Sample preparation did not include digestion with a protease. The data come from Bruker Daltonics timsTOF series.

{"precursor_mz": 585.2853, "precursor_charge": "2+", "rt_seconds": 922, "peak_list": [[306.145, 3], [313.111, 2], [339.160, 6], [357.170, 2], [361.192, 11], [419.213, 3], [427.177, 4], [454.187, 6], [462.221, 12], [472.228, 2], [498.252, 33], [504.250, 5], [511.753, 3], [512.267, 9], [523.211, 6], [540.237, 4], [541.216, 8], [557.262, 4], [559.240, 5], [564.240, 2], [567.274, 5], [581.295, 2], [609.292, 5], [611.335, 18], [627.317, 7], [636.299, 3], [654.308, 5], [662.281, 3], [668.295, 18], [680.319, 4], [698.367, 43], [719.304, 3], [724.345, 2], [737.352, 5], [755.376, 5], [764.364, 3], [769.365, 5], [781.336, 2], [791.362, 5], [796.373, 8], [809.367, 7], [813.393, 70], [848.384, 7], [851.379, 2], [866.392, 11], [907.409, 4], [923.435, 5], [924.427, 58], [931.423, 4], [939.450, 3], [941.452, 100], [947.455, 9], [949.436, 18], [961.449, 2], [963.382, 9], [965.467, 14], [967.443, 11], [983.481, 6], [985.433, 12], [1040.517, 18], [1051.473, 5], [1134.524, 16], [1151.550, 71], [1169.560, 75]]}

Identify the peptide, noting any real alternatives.
- EVQDSIHRW (prob. 99%)

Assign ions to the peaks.
339.160: b3-18 | 357.170: b3 | 361.192: y2 | 454.187: b4-18 | 462.221: y7-18(2+) | 498.252: y3 | 511.753: y8-18(2+) | 541.216: b5-18 | 559.240: b5 | 611.335: y4 | 654.308: b6-18 | 698.367: y5 | 791.362: b7-18 | 796.373: y6-17 | 809.367: b7 | 813.393: y6 | 923.435: y7-18 | 924.427: y7-17 | 941.452: y7 | 947.455: b8-18 | 965.467: b8 | 1040.517: y8 | 1169.560: precursor
Another precursor seems to contribute: SVSEHQPTTW/2 at m/z 586.27, with 306.145: y2 | 540.237: b5 | 668.295: b6 | 769.365: y6 | 866.392: b8 | 967.443: b9 | 985.433: y8